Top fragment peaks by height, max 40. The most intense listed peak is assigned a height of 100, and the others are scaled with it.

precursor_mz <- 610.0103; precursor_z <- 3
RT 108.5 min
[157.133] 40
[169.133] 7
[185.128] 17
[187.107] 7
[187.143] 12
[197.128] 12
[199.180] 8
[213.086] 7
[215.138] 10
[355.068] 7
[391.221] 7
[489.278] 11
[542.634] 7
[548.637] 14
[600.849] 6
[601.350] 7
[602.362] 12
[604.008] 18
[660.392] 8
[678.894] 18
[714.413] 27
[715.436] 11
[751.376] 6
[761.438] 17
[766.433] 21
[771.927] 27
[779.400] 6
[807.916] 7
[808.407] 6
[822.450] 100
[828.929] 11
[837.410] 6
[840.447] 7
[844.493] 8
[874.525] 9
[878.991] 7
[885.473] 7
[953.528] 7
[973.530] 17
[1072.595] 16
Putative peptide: ALTDAGVKVEELLK(cm)QR (leaning)
Peaks accounted for: y14(2+) 822.450, a2 157.133, y12(2+) 714.413, y13(2+) 771.927, y11(2+) 678.894, prec-18(3+) 604.008, y7 973.530, b2 185.128, y8 1072.595, y14(3+) 548.637, y4 602.362, internal-LT-18 197.128, internal-LT-28 187.143, y3 489.278, internal-LT 215.138, y6 844.493, y15(2+) 878.991, y9(2+) M+1 601.350, y9(2+) 600.849

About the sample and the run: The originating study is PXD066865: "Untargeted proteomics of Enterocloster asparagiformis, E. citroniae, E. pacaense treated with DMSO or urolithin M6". Sample details: material: cell lysate; treatment: vehicle (DMSO); time: 4 h. The digest was prepared with trypsin. Acquisition was done on Orbitrap Fusion.